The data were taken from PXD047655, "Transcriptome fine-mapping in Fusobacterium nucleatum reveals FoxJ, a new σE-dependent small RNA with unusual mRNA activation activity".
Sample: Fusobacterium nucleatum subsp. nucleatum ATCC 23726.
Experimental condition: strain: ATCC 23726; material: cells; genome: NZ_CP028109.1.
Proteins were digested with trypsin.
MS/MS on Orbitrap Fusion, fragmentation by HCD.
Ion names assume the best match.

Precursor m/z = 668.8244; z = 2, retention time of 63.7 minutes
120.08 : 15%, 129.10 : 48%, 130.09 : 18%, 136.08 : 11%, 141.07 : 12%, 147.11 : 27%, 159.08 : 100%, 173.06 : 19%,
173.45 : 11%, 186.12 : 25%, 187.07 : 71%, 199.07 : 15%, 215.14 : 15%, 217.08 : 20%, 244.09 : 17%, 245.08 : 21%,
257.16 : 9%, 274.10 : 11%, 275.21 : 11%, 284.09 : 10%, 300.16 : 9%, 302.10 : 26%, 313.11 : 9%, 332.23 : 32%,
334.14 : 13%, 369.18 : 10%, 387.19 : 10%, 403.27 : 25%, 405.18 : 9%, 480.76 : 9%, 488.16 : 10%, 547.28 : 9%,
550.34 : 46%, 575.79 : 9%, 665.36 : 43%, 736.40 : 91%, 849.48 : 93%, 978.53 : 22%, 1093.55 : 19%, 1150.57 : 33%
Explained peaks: 147.11 y(1) +K, 275.21 y(2) +K, 332.23 y(3) +G, 403.27 y(4) +A, 550.34 y(5) +F, 665.36 y(6) +D, 736.40 y(7) +A, 849.48 y(8) +L, 978.53 y(9) +E, 1093.55 y(10) +D, 547.28 y(10)(2+), 1150.57 y(11) +G, 575.79 y(11)(2+), 187.07 b(2) +DA, 244.09 b(3) +G, 488.16 b(5) +DE, 129.10 y(1)-18, 130.09 y(1)-17, 480.76 y(9)-18(2+), 159.08 a(2), 173.06 internal GD, 186.12 internal GK, 217.08 internal DE-28, 245.08 internal DE, 257.16 internal AGK, 284.09 internal GDE-18, 300.16 internal LAD, 302.10 internal GDE, 334.14 internal ADF, 405.18 internal ADFA, 120.08 Imm-F
Leading candidate: DAGDELADFAGKK
Chance of being right: 99%
Monoisotopic mass: 1335.6307 Da
Precursor mass error: +2.7 ppm
Protein's organism: Fusobacterium nucleatum
Measured neutral mass: 1335.634 Da
Order taken from the database: D1-A2